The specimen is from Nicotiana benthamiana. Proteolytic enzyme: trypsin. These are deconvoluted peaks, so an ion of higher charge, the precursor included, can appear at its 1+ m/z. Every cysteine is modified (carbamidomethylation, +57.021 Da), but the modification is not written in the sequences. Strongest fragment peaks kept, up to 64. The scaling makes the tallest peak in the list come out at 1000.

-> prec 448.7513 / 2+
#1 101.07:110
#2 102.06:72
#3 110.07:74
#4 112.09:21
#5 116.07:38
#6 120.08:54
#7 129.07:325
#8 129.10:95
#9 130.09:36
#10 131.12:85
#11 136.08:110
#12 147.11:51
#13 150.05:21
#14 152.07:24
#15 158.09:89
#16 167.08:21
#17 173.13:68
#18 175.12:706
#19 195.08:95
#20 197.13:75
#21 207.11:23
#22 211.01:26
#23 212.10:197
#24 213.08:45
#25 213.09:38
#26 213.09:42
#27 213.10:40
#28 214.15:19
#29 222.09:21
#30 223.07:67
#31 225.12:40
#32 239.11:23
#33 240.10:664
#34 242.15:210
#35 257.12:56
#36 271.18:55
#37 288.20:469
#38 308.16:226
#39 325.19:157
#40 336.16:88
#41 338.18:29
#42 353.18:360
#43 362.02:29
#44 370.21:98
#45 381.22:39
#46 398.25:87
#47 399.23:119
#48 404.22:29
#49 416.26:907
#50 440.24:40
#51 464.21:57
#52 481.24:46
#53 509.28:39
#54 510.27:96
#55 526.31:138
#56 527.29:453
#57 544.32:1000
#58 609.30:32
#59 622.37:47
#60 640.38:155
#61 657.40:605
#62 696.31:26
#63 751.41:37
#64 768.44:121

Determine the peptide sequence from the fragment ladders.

A precursor at m/z 448.7513 with charge 2+ means a neutral mass of 895.488 Da.

y series, read from the C-terminus, beginning at water plus a proton (19.018):
y1 175.12: +156.10 = R
y2 288.20: +113.08 = L/I
y3 416.26: +128.06 = Q
y4 544.32: +128.06 = Q
Subtracting the last y ion from MH+: 352.18 = a gap (residues unknown)

From the N-terminus, the b series, with one proton (1.007) as its origin:
b? 225.12: +224.11 = a gap (residues unknown)
b? 353.18: +128.06 = Q
b? 481.24: +128.06 = Q
b? 609.30: +128.06 = Q
How far from the last b ion to MH+ minus water? 269.18 = a gap, perhaps L/I + R

Result: <gap 224.11>QQQLR, incomplete where a mass is shown. Read L as L or I.

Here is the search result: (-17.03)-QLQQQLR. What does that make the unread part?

224.11 = (-17.03)-QL (calculated 224.116)
Peptide mass: 895.488 Da (calculated).

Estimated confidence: probable, 95%
Peaks accounted for: 175.12 -> y1, 288.20 -> y2, 416.26 -> y3, 544.32 -> y4, 225.12 -> b2, 353.18 -> b3, 481.24 -> b4, 609.30 -> b5, 158.09 -> y1-17, 271.18 -> y2-17, 398.25 -> y3-18, 399.23 -> y3-17, 526.31 -> y4-18, 527.29 -> y4-17, 768.44 -> y6-17, 207.11 -> b2-18, 336.16 -> b3-17, 464.21 -> b4-17, 197.13 -> a2, 325.19 -> a3, 440.24 -> parent-17^2+, 214.15 -> int. LQ-28, 242.15 -> int. LQ, 257.12 -> int. QQ, 370.21 -> int. LQQ, 101.07 -> immonium Q, 112.09 -> immonium R-17